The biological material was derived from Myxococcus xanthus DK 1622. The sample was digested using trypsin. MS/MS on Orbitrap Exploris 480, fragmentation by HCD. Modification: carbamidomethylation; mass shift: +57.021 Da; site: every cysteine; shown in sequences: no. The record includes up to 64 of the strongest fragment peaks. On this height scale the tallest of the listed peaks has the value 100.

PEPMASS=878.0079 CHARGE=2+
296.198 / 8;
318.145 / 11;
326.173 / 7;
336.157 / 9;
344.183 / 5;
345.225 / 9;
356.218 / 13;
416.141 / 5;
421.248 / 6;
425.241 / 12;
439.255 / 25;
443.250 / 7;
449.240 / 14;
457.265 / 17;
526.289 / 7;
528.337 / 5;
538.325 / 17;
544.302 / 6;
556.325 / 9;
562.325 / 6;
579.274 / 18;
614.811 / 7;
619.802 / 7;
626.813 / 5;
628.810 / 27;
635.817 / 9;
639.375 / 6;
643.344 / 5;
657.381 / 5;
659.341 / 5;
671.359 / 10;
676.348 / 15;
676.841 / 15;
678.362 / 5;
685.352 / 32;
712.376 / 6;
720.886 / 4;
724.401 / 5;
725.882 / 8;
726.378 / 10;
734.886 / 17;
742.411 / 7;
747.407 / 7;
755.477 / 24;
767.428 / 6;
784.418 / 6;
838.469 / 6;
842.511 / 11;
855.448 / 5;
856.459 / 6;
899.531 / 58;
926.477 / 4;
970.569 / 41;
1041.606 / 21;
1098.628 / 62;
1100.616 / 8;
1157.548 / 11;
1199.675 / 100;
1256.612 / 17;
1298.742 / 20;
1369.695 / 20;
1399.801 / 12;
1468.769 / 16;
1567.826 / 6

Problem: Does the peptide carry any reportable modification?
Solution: Modifications to report: none.

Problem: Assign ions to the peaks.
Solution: 326.17 = internal ELT-H2O, 344.18 = internal ELT, 345.23 = y3, 356.22 = b3, 439.26 = b4-H2O, 443.25 = internal ELTV, 457.27 = b4, 538.33 = b5-H2O, 639.38 = b6-H2O, 657.38 = b6, 755.48 = y7, 767.43 = b8-H2O, 838.47 = b9-H2O, 842.51 = y8, 899.53 = y9, 970.57 = y10, 1041.61 = y11, 1098.63 = y12, 1199.68 = y13, 1298.74 = y14, 1399.80 = y15

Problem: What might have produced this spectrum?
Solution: {"LELTVTGAAGSPLTVLGR": "firm"}

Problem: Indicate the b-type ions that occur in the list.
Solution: b3, b4 and b6.

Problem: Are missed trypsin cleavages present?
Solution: Count: 0.

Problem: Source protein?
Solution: Peptidase, U32 family (MXAN_5839, Q1D047), residues 458 to 475.

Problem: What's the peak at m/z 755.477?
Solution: What appears at m/z 755.477 is y7, namely the last 7 residues (PLTVLGR), charge 1+.